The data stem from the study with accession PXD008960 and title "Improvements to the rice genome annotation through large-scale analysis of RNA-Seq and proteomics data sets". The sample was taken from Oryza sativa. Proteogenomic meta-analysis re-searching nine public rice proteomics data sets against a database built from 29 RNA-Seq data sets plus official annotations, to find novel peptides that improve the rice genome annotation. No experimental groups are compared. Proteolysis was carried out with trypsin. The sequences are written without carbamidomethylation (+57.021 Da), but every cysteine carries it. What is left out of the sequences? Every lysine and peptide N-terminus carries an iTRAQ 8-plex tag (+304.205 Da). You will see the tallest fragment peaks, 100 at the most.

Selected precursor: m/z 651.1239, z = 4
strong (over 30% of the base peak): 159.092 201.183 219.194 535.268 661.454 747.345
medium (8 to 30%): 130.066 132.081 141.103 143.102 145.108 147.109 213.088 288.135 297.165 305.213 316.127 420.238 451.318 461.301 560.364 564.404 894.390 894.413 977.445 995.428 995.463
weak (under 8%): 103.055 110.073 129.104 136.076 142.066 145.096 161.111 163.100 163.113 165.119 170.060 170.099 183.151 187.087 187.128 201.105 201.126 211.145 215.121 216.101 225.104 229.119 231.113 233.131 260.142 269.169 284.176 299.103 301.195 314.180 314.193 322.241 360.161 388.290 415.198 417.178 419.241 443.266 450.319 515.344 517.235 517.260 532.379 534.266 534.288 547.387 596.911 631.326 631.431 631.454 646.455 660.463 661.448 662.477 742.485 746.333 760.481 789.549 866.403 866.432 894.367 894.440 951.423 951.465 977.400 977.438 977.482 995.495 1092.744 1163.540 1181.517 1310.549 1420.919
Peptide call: DDPDFTWEVVKPLK (prob. 99%)
PTMs: only the fixed ones
Molecular formula: C100[13C]21H189N26[15N]3O33
Precursor error: +1.8 ppm
Backbone bonds with an ion: 12 of 13
Organism: Oryza sativa
Order taken from the database: P3-D4
Peak annotations: b2 at 535.268, Imm-W at 159.092, y3 at 661.454, b4 at 747.345, y1 at 451.318, b1 at 420.238, b6-H2O at 977.445, cleaved tag at 305.213, int(WE) at 316.127, b6 at 995.463, y2 at 564.404, int(DP) at 213.088, int(TW) at 288.135, b5 at 894.413, int(PL-CO) at 183.151, y5++ at 596.911, y4++ at 547.387, int(TWE) at 417.178, y6++ at 646.455, b2-H2O at 517.260, b7-H2O at 1163.540, int(WEV) at 415.198, int(EV) at 229.119, y7 at 1420.919, int(VK) at 532.379, int(PL) at 211.145